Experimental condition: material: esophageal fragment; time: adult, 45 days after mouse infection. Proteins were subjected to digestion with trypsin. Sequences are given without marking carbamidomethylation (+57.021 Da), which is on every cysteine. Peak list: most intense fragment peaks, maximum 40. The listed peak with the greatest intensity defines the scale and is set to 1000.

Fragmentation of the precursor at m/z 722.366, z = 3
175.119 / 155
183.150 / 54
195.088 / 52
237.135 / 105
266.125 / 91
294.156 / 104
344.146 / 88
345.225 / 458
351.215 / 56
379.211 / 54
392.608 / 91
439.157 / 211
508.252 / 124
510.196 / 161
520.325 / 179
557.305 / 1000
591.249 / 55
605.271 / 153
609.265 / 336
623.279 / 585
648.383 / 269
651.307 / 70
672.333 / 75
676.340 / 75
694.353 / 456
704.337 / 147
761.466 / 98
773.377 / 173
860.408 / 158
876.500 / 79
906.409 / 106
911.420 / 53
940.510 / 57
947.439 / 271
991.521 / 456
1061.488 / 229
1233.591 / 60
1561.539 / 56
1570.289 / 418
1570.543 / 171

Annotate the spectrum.
y1 +R at 175.119, y3 +GL at 345.225, y5 +PD at 557.305, y6 +D at 672.333, y7 +T at 773.377, y8 +S at 860.408, y9 +S at 947.439, y10 +N at 1061.488, b2 +VH at 237.135, b3 +G at 294.156, b5 +LL at 520.325, b6 +Q at 648.383, b7 +L at 761.466, b8 +D at 876.500, b9 +D at 991.521, HG internal at 195.088, LDD internal at 344.146

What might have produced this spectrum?
VHGLLQLDDLNSSTDPDGLR (0.99)

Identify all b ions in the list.
b2, b3, b5, b6, b7, b8 and b9.

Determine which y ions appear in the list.
y1, y3, y5, y6, y7, y8, y9 and y10.